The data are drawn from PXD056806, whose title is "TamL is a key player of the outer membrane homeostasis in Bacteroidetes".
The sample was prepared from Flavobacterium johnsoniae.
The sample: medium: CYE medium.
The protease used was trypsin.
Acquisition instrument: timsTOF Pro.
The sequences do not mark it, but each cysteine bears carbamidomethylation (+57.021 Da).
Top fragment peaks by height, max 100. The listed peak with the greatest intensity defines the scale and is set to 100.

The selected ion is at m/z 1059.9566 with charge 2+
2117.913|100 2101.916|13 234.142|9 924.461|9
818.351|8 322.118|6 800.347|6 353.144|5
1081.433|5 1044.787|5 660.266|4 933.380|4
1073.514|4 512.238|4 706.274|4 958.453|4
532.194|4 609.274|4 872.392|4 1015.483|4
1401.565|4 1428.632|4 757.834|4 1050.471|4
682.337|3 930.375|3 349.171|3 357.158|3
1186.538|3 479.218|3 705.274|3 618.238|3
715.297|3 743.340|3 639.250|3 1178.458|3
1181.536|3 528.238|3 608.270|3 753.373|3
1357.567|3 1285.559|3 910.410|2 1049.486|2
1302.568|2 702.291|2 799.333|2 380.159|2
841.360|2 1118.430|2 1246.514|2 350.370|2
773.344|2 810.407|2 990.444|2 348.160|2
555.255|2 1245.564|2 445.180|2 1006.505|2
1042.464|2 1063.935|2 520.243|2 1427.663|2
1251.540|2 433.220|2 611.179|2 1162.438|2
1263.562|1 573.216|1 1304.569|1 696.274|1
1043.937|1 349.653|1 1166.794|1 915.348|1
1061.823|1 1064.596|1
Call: SSTNAEDLDDFNGAGLYDSK (confidence 90%)
Modified residues: none; Elemental formula: C88H131N23O38; Calculated mass: 2117.9025 Da; Error: -1.8 ppm; Measured neutral mass: 2117.899 Da; Order taken from the database: S1-D7, D10-N12, G15-L16, S19-K20
Assigned peaks:
* 234.142 = y2
* 349.171 = y3
* 512.238 = y4
* 573.216 = b6-NH3
* 682.337 = y6
* 705.274 = b7
* 753.373 = y7
* 800.347 = b8-H2O
* 810.407 = y8
* 818.351 = b8
* 933.380 = b9
* 1178.458 = b11-NH3
* 1186.538 = y11